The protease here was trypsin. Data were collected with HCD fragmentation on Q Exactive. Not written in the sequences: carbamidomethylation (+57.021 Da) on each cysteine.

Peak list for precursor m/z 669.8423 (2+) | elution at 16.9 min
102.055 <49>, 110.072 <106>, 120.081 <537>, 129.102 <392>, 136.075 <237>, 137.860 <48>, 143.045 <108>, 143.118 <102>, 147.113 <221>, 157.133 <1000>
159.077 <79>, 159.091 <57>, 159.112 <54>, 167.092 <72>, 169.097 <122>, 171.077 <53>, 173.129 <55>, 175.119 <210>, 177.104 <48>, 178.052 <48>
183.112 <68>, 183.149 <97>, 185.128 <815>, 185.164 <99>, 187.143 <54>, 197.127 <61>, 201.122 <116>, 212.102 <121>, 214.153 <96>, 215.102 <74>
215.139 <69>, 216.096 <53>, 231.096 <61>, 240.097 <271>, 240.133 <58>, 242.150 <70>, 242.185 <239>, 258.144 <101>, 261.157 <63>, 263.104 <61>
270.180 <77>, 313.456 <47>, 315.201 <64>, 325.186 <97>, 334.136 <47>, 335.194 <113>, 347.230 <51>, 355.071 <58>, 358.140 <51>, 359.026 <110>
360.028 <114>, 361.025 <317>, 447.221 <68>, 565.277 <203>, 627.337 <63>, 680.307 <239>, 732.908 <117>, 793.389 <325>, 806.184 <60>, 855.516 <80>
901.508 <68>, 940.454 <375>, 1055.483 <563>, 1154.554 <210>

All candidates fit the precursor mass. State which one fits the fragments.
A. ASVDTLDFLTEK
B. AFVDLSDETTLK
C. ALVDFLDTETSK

Option C.

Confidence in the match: 0.99
Assignments:
147.113: y1+
335.194: y3+
565.277: y5+
680.307: y6+
793.389: y7+
940.454: y8+
1055.483: y9+
1154.554: y10+
185.128: b2+
129.102: y1-H2O+
157.133: a2+
215.102: internal VD
231.096: internal TE
261.157: internal FL
102.055: imm(E)
120.081: imm(F)